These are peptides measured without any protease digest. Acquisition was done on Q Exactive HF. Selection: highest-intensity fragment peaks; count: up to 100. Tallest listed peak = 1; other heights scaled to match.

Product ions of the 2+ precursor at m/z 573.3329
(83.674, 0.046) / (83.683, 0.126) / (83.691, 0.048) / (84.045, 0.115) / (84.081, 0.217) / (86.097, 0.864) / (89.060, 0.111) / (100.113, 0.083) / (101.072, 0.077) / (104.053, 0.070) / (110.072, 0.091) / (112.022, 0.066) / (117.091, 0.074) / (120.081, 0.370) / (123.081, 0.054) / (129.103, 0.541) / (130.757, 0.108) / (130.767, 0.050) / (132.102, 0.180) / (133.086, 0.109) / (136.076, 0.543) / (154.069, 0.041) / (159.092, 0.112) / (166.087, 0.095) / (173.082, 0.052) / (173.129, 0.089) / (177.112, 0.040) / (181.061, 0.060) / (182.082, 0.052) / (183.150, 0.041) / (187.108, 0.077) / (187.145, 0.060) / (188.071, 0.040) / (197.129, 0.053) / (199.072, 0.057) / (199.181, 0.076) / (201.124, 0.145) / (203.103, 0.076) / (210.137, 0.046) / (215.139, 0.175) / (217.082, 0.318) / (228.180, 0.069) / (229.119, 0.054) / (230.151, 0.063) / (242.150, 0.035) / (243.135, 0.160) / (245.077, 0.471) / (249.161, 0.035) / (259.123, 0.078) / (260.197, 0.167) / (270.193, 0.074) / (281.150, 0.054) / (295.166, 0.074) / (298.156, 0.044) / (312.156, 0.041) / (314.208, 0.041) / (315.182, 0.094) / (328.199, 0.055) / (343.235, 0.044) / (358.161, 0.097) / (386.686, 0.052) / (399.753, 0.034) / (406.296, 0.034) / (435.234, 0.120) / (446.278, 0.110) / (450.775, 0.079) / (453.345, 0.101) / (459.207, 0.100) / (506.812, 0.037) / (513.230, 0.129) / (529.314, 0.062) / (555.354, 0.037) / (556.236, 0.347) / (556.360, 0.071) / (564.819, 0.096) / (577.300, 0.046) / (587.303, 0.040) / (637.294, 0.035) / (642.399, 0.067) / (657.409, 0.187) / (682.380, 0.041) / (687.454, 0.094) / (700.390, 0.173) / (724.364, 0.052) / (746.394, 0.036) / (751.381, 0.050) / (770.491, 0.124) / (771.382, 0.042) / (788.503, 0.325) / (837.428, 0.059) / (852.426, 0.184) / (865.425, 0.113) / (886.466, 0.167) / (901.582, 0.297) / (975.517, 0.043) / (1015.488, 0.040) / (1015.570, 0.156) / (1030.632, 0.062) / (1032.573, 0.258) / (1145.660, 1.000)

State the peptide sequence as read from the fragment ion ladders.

For the precursor at m/z 573.3329 in charge state 2+, the neutral mass is 1144.651 Da.

y ladder, starting at 19.018 for water plus a proton, read from the C-terminus:
y1 132.102: +113.084 = L/I
y2 260.197: +128.095 = K
y3 446.278: +186.081 = W
y5 687.454: +241.176 = possibly K + L/I
y6 788.503: +101.049 = T
y7 901.582: +113.079 = L/I
y8 1030.632: +129.050 = E
Gap between the last y ion and the whole peptide (MH+): 115.03 = D

b series, N-terminal end first, starting from the mass of a proton (1.007):
b2 245.077: +244.070 = possibly D + E, or M(+15.99) + P
b3 358.161: +113.084 = L/I
b4 459.207: +101.046 = T
b5 587.303: +128.096 = K
b6 700.390: +113.087 = L/I
b7 886.466: +186.076 = W
Gap between the last b ion and the whole peptide (MH+, less water): 241.18 = possibly K + L/I

The sequence assigned to this spectrum is DELTKIWKI, and its computed mass is 1144.649 Da. Note that the steps do not separate L from I.

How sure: confident
Marked peaks:
84.045,immonium E-H2O
84.081,immonium K-NH3
86.097,immonium L/I
132.102,y1
159.092,immonium W
217.082,a2
245.077,b2
260.197,y2
343.235,internal LTK
358.161,b3
446.278,y3
459.207,b4
506.812,y8-H2O++
529.314,internal TKIW
556.360,internal KIWK
564.819,prec-NH3++
587.303,b5
682.380,b6-H2O
687.454,y5
700.390,b6
770.491,y6-H2O
788.503,y6
886.466,b7
901.582,y7
1030.632,y8
1145.660,prec